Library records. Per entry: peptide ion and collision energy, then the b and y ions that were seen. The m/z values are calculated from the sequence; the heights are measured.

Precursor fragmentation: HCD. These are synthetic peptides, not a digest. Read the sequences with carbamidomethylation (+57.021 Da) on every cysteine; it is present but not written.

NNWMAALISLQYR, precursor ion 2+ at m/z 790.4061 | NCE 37
175.119	20	y(1)
229.093	73	b(2)
338.182	11	y(2)
415.172	63	b(3)
466.241	10	y(3)
546.213	4	b(4)
579.325	12	y(4)
617.250	2	b(5)
666.357	55	y(5)
688.287	2	b(6)
779.441	50	y(6)
892.525	49	y(7)
963.562	68	y(8)
1034.599	100	y(9)
1165.640	69	y(10)
1351.719	15	y(11)

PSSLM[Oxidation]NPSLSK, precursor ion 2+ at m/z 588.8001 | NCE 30
147.113	26	y(1)
185.092	62	b(2)
234.145	71	y(2)
272.124	26	b(3)
347.229	16	y(3)
385.208	16	b(4)
396.700	5	y(7)²⁺
434.261	8	y(4)
453.242	6	y(8)²⁺
496.758	5	y(9)²⁺
531.314	76	y(5)
532.244	16	b(5)
540.274	8	y(10)²⁺
645.357	52	y(6)
646.286	24	b(6)
792.392	61	y(7)
830.371	11	b(8)
905.476	27	y(8)
943.455	9	b(9)
992.508	91	y(9)
1030.487	5	b(10)
1079.540	100	y(10)

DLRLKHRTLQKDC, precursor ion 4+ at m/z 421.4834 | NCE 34
179.048	100	y(1)
193.113	5	b(3)²⁺
229.118	7	b(2)
294.075	33	y(2)
307.191	2	b(7)³⁺
313.703	2	b(5)²⁺
340.874	2	b(8)³⁺
353.178	49	y(8)³⁺
378.568	6	b(9)³⁺
382.232	4	b(6)²⁺
385.219	75	b(3)
421.254	15	b(10)³⁺
422.170	31	y(3)
460.283	5	b(7)²⁺
460.735	25	y(7)²⁺
463.953	28	b(11)³⁺
485.605	29	y(11)³⁺
498.303	16	b(4)
502.295	34	b(12)³⁺
510.807	3	b(8)²⁺
523.300	24	y(12)³⁺
529.264	100	y(8)²⁺
550.229	8	y(4)
567.349	14	b(9)²⁺
593.311	9	y(9)²⁺
626.398	24	b(5)
631.378	37	b(10)²⁺
649.854	3	y(10)²⁺
695.425	9	b(11)²⁺
920.462	3	y(7)

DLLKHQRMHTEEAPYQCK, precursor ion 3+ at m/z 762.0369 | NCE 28
147.113	37	y(1)
229.118	34	b(2)
307.143	44	y(2)
342.202	14	b(3)
563.248	10	y(9)²⁺
580.311	18	b(9)²⁺
630.835	10	b(10)²⁺
631.777	14	y(10)²⁺
695.318	42	y(5)
759.878	12	b(12)²⁺
766.355	14	y(6)
775.348	14	y(12)²⁺
795.396	58	b(13)²⁺
839.377	36	y(13)²⁺
895.398	13	y(7)
907.907	100	y(14)²⁺
925.454	24	b(15)²⁺
971.954	22	y(15)²⁺
989.484	47	b(16)²⁺
1028.496	18	y(16)²⁺

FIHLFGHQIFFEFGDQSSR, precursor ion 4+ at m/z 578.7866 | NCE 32
175.119	14	y(1)
239.124	9	y(4)²⁺
261.160	8	b(2)
262.151	20	y(2)
296.638	4	y(5)²⁺
325.149	6	y(6)²⁺
349.183	72	y(3)
398.219	22	b(3)
398.683	12	y(7)²⁺
426.729	3	b(7)²⁺
477.242	70	y(4)
490.759	84	b(8)²⁺
511.303	10	b(4)
547.301	74	b(9)²⁺
592.269	44	y(5)
620.835	100	b(10)²⁺
649.290	99	y(6)
658.371	7	b(5)
694.369	46	b(11)²⁺
758.890	56	b(12)²⁺
796.358	29	y(7)
799.373	9	y(13)²⁺
852.452	10	b(7)
980.510	10	b(8)
1093.594	14	b(9)
1240.663	11	b(10)
1387.731	3	b(11)

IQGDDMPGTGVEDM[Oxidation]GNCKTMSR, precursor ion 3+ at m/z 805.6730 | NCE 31
175.119	6	y(1)
242.150	28	b(2)
262.151	4	y(2)
299.171	3	b(3)
393.191	3	y(3)
414.198	3	b(4)
494.239	9	y(4)
529.225	2	b(5)
550.736	4	y(9)²⁺
608.249	4	y(10)²⁺
622.334	3	y(5)
660.266	2	b(6)
672.771	2	y(11)²⁺
750.816	6	y(13)²⁺
782.365	4	y(6)
801.339	6	y(14)²⁺
829.850	8	y(15)²⁺
878.377	100	y(16)²⁺
943.897	15	y(17)²⁺
953.429	5	y(8)
1001.410	6	y(18)²⁺
1058.924	2	y(19)²⁺
1087.434	30	y(20)²⁺
1100.465	8	y(9)
1215.491	4	y(10)
1344.534	5	y(11)
1443.603	2	y(12)
1500.624	4	y(13)
1755.746	2	y(16)

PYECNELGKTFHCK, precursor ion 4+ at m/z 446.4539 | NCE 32
147.113	71	y(1)
261.123	54	b(2)
307.143	77	y(2)
330.845	11	y(8)³⁺
346.663	8	y(5)²⁺
390.166	57	b(3)
410.710	22	y(6)²⁺
439.221	100	y(7)²⁺
444.202	52	y(3)
495.763	55	y(8)²⁺
550.197	21	b(4)
591.271	27	y(4)
664.240	18	b(5)
692.318	73	y(5)
697.321	7	y(11)²⁺
793.282	15	b(6)
820.413	28	y(6)
877.435	29	y(7)

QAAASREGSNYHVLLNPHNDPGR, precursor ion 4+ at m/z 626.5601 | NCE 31
136.074	9	Imm-Y
175.119	6	y(1)
200.103	27	b(2)
271.140	7	b(3)
329.193	100	y(3)
342.177	1	b(4)
348.165	7	y(6)²⁺
396.691	19	y(7)²⁺
444.220	4	y(4)
453.712	2	y(8)²⁺
456.909	12	y(12)³⁺
486.728	2	b(10)²⁺
510.254	5	y(9)²⁺
511.264	4	y(13)³⁺
549.278	2	y(14)³⁺
558.263	25	y(5)
566.797	14	y(10)²⁺
568.260	4	b(11)²⁺
571.289	1	b(16)³⁺
597.296	2	y(16)³⁺
616.331	17	y(11)²⁺
636.789	21	b(12)²⁺
649.326	5	b(18)³⁺
684.860	8	y(12)²⁺
686.324	15	b(13)²⁺
687.340	7	b(19)³⁺
695.322	6	y(6)
714.353	3	b(7)
721.354	4	y(19)³⁺
725.682	32	b(20)³⁺
742.866	7	b(14)²⁺
745.033	7	y(20)³⁺
768.712	35	y(21)³⁺
771.374	2	b(8)
792.375	16	y(7)
799.408	6	b(15)²⁺
856.429	18	b(16)²⁺
904.956	2	b(17)²⁺
906.418	5	y(8)
972.449	6	b(10)
1019.502	5	y(9)
1132.586	4	y(10)
1135.513	10	b(11)

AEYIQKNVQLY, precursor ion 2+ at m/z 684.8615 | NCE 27
182.081	56	y(1)
201.087	74	b(2)
295.165	85	y(2)
364.150	100	b(3)
423.224	10	y(3)
424.219	15	b(7)²⁺
446.748	1	y(7)²⁺
473.753	20	b(8)²⁺
477.234	23	b(4)
503.290	1	y(8)²⁺
537.783	21	b(9)²⁺
584.822	2	y(9)²⁺
594.325	16	b(10)²⁺
605.293	17	b(5)
649.343	1	y(10)²⁺
733.388	10	b(6)
764.430	32	y(6)
847.431	38	b(7)
892.489	40	y(7)
946.499	60	b(8)
1005.573	22	y(8)
1074.558	75	b(9)
1168.636	16	y(9)
1187.642	8	b(10)

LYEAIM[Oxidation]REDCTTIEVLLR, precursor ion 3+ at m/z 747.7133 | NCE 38
175.119	100	y(1)
277.155	65	b(2)
288.203	21	y(2)
401.287	16	y(3)
406.197	15	b(3)
477.234	8	b(4)
500.355	63	y(4)
629.398	60	y(5)
742.482	43	y(6)
752.893	9	y(12)²⁺
843.530	38	y(7)
918.471	5	y(15)²⁺
944.578	18	y(8)
982.993	8	y(16)²⁺
1064.524	7	y(17)²⁺
1104.608	41	y(9)
1137.525	6	b(9)
1219.635	17	y(10)
1348.678	14	y(11)

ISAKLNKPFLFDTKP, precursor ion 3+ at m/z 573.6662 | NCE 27
116.071	100	y(1)
201.123	11	b(2)
244.166	3	y(2)
345.213	34	y(3)
400.255	10	b(4)
426.769	3	b(8)²⁺
434.234	4	y(7)²⁺
482.761	14	y(8)²⁺
500.303	4	b(9)²⁺
513.340	9	b(5)
556.845	6	b(10)²⁺
603.830	3	y(10)²⁺
607.309	6	y(5)
627.382	8	b(6)
630.379	5	b(11)²⁺
660.372	8	y(11)²⁺
687.893	83	b(12)²⁺
720.393	5	y(6)
724.419	12	y(12)²⁺
738.417	29	b(13)²⁺
755.477	14	b(7)
759.938	8	y(13)²⁺
802.464	86	b(14)²⁺
803.454	36	y(14)²⁺
867.461	5	y(7)
964.514	6	y(8)
999.599	6	b(9)
1259.751	4	b(11)
1374.778	4	b(12)